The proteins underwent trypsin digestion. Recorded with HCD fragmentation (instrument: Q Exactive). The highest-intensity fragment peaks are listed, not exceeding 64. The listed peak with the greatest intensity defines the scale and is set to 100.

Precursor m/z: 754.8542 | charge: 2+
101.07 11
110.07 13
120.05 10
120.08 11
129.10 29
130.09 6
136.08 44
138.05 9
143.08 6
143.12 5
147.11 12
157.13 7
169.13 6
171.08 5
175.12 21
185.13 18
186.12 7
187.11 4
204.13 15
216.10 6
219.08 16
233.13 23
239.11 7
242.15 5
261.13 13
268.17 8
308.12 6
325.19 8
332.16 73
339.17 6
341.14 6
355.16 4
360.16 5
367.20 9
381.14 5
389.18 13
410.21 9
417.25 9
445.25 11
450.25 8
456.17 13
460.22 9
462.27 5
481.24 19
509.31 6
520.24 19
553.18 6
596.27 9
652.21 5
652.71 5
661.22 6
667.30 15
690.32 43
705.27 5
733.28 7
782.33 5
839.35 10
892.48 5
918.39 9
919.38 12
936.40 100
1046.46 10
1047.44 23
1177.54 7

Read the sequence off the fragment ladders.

Precursor record: m/z 754.8542 | charge 2+ | neutral mass 1507.694 Da.

Reading the y ions from the C-terminus, with water plus a proton (19.018) as the start:
y1 147.11: +128.09 = K
y2 204.13: +57.02 = G
y3 367.20: +163.07 = Y
y4 481.24: +114.04 = N
y5 596.27: +115.03 = D
y6 667.30: +71.03 = A
y7 782.33: +115.03 = D
y8 839.35: +57.02 = G
y9 936.40: +97.05 = P
y11 1177.54: +241.14 = a gap that could be L/I + Q
From the final y ion to the whole peptide (MH+): 331.16 = residues not identified by this step

b ladder as read from the N-terminus, with a proton (1.007) as the base:
b2 185.13: +184.12 = a gap that could be A + L/I
b3 332.16: +147.03 = M(+15.99)
b4 445.25: +113.09 = L/I

Joining the ladders at b 445.25 and y 936.40: 128.06 = Q

These singly charged ions give only part of the sequence: <184.12>M(ox)LQPGDADNYGK. Each L may be isoleucine.

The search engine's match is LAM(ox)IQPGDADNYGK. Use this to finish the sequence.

184.12 Da is LA, whose residues add up to 184.121.
The peptide's calculated mass is 1507.698 Da.

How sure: 99%
Ion assignments: 147.11 -> y1, 204.13 -> y2, 367.20 -> y3, 481.24 -> y4, 596.27 -> y5, 667.30 -> y6, 782.33 -> y7, 839.35 -> y8, 936.40 -> y9, 1177.54 -> y11, 185.13 -> b2, 332.16 -> b3, 445.25 -> b4, 129.10 -> y1-H2O, 130.09 -> y1-NH3, 186.12 -> y2-H2O, 187.11 -> y2-NH3, 918.39 -> y9-H2O, 919.38 -> y9-NH3, 1046.46 -> y10-H2O, 1047.44 -> y10-NH3, 268.17 -> b3-CH4SO, 509.31 -> b5-CH4SO, 157.13 -> a2, 417.25 -> a4, 219.08 -> internal-AM(ox), 233.13 -> internal-M(ox)I-CO, 242.15 -> internal-IQ, 261.13 -> internal-M(ox)I, 341.14 -> internal-PGDA, 389.18 -> internal-M(ox)IQ, 456.17 -> internal-PGDAD, 460.22 -> internal-AM(ox)IQ, 101.07 -> imm Q, 136.08 -> imm Y